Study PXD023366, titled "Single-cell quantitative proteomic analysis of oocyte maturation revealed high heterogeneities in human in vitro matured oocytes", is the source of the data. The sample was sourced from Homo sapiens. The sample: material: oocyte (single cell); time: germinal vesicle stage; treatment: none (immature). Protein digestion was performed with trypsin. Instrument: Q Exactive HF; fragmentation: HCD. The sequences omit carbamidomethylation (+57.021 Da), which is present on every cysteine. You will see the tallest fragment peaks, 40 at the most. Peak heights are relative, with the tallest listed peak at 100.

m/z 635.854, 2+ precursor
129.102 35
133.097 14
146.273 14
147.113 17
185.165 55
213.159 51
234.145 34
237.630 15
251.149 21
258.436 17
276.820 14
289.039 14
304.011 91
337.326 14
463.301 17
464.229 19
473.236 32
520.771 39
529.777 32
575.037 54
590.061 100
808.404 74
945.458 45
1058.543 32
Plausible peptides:
1. LVLHTSKEESK (0.99)
Modifications: none | Molecular formula: C55H95N15O19 | Theoretical neutral mass: 1269.6929 Da | Intensity explained: 59% | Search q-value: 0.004 | Taxon: Homo sapiens | Order not fixed by the main ion series: L1-V2, T5-E9
Peak assignments: {"y1-H2O+": 129.10, "y1+": 147.11, "a2+": 185.17, "b2+": 213.16, "y2+": 234.15, "int(LH)": 251.15, "b4+": 463.30, "y8-H2O++": 464.23, "y8++": 473.24, "y9-H2O++": 520.77, "y9++": 529.78, "y7+": 808.40, "y8+": 945.46, "y9+": 1058.54}